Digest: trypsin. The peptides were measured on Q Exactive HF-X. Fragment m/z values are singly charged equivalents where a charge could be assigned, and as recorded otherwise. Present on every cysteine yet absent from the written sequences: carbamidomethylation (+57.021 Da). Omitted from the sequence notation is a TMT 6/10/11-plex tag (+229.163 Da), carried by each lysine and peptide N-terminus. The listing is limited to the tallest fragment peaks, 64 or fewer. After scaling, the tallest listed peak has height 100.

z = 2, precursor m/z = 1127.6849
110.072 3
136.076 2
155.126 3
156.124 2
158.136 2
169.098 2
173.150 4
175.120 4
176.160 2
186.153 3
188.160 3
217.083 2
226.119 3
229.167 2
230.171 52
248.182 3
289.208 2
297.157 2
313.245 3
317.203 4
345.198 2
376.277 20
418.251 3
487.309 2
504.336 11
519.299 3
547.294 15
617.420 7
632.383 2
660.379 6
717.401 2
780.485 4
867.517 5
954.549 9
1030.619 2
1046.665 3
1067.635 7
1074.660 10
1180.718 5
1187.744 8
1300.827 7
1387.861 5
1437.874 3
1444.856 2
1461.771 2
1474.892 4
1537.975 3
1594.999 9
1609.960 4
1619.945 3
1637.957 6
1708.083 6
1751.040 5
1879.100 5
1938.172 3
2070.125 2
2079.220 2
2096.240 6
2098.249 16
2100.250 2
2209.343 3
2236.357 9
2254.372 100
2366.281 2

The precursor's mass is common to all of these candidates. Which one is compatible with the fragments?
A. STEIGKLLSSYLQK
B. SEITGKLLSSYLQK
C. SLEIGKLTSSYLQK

A
For the b and y ions, the match counts are 25 for A, 22 for B and 14 for C.

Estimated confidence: confident, 99%
Ion assignments:
y1	376.28
y2	504.34
y3	617.42
y4	780.49
y5	867.52
y6	954.55
y7	1067.64
y8	1180.72
y9	1537.98
y10	1595.00
y11	1708.08
y13	1938.17
b1	317.20
b2	418.25
b3	547.29
b4	660.38
b5	717.40
b6	1074.66
b7	1187.74
b8	1300.83
b9	1387.86
b10	1474.89
b11	1637.96
b12	1751.04
b13	1879.10
y2-NH3	487.31
b11-H2O	1619.95
a1	289.21
a3	519.30
a4	632.38
a6	1046.67
a11	1609.96
precursor	2254.37
imm. Y	136.08
intact tag	230.17